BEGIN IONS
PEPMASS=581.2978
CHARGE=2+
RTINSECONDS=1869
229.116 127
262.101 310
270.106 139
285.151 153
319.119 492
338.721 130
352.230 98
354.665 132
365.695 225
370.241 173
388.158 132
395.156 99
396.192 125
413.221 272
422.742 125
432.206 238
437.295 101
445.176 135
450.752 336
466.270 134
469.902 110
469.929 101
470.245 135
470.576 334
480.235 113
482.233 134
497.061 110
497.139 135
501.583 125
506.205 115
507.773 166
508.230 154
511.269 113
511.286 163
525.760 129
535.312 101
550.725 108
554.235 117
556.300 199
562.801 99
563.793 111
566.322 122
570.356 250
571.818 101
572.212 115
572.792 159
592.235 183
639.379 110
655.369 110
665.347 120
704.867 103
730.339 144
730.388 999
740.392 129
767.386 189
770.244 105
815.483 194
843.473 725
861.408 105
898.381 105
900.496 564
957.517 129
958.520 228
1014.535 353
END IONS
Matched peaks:
y3 +GGE	262.101
y4 +G	319.119
y5 +I	432.206
y6 +C(+57.02)	592.235
b4	370.241
b6 +SL	570.356
b7 +C(+57.02)	730.388
b7 2+	365.695
b8 +I	843.473
b9 +G	900.496
b9 2+	450.752
b10 +G	957.517
b11 +G	1014.535
b11 2+	507.773
b4-H2O	352.230
p-NH3 2+	572.792
Match: KGLASLC(+57.02)IGGGE
Confidence: 99%
Mods: carbamidomethylation on C7; Calculated monoisotopic mass: 1160.5860 Da; Error: -4.2 ppm; Explained intensity: 45%; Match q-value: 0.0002; Protein match: Acetyl-CoA acetyltransferase (CCNA_00938, A0A0H3C4Z7); Location: 375-386; Neutral mass: 1160.581 Da; Stretches of unproven order: K1-A4, S5-L6

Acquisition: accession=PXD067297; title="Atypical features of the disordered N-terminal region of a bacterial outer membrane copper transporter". Sample from Caulobacter vibrioides NA1000. Conditions of this sample: strain: NA1000; medium: PYE. The protease used was trypsin. MS instrument: timsTOF Pro.